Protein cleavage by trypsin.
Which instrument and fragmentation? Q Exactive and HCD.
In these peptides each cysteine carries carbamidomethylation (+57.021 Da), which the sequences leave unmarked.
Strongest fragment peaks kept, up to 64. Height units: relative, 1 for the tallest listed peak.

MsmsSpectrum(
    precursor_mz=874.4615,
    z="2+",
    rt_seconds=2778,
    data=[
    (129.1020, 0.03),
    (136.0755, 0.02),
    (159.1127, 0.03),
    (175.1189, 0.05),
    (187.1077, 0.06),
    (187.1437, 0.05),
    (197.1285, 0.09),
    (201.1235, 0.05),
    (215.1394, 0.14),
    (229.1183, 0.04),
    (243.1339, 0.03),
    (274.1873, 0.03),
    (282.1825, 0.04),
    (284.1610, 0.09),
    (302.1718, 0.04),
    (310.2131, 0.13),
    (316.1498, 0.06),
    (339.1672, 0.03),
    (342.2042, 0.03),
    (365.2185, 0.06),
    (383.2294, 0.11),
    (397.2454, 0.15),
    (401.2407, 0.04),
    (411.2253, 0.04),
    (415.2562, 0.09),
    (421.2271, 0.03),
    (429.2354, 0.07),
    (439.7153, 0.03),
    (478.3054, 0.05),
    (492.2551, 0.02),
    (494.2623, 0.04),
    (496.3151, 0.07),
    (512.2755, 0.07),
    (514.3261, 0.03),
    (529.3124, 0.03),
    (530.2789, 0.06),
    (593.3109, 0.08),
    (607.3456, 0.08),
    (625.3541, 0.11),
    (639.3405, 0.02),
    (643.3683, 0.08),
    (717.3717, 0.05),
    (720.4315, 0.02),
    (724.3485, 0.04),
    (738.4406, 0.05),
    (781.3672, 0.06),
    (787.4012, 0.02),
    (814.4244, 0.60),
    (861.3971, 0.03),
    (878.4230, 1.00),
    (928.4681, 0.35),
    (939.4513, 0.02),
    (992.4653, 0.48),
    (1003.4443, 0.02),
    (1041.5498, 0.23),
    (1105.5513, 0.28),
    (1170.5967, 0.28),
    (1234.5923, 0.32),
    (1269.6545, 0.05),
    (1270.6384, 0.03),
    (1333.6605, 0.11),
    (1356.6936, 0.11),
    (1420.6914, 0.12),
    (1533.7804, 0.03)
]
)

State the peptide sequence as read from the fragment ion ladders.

The 2+ precursor at m/z 874.4615 corresponds to a neutral mass of 1746.908 Da.

Series: y; read from: C-terminus; start: water plus a proton (19.018):
y1 175.1189: +156.1011 = R
y2 274.1873: +99.0684 = V
y3 421.2271: +147.0398 = M(+15.99)
y4 492.2551: +71.0280 = A
y5 593.3109: +101.0558 = T
y6 724.3485: +131.0376 = M
y7 781.3672: +57.0187 = G
y8 878.4230: +97.0558 = P
y9 992.4653: +114.0423 = N
y10 1105.5513: +113.0860 = L/I
y11 1234.5923: +129.0410 = E
y12 1333.6605: +99.0682 = V
y13 1420.6914: +87.0309 = S
y14 1533.7804: +113.0890 = L/I
MH+ - last y ion: 214.14 = possibly L/I + T

Start at 1.007 (a proton) and follow the b series from the N-terminus:
b2 215.1394: +214.1321 = possibly L/I + T
b4 415.2562: +200.1168 = possibly L/I + S, or T + V
b5 514.3261: +99.0699 = V
b6 643.3683: +129.0422 = E

Result: [214.1321 Da]LSVELNPGMTAM(+15.99)VR, incomplete where a mass is shown. Any L could be I.

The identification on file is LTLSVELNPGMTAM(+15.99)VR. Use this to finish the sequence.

The gap of 214.1321 is LT, calculated 214.132.
Calculated mass 1746.901 Da; observed 1746.908 Da.

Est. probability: 99%
Peak labels:
175.12	y1
274.19	y2
421.23	y3
492.26	y4
593.31	y5
724.35	y6
781.37	y7
878.42	y8
439.72	y8++
992.47	y9
1105.55	y10
1234.59	y11
1333.66	y12
1420.69	y13
1533.78	y14
215.14	b2
415.26	b4
514.33	b5
643.37	b6
529.31	y5-CH4SO
717.37	y7-CH4SO
814.42	y8-CH4SO
861.40	y8-NH3
928.47	y9-CH4SO
1041.55	y10-CH4SO
1170.60	y11-CH4SO
1269.65	y12-CH4SO
1356.69	y13-CH4SO
197.13	b2-H2O
310.21	b3-H2O
397.25	b4-H2O
496.32	b5-H2O
625.35	b6-H2O
738.44	b7-H2O
187.14	a2
159.11	SV-CO internal
187.11	SV internal
201.12	LS internal
229.12	VE internal
243.13	EL internal
284.16	TLS-H2O internal
302.17	TLS internal
316.15	SVE internal
342.20	VEL internal
401.24	TLSV internal
429.24	LSVE internal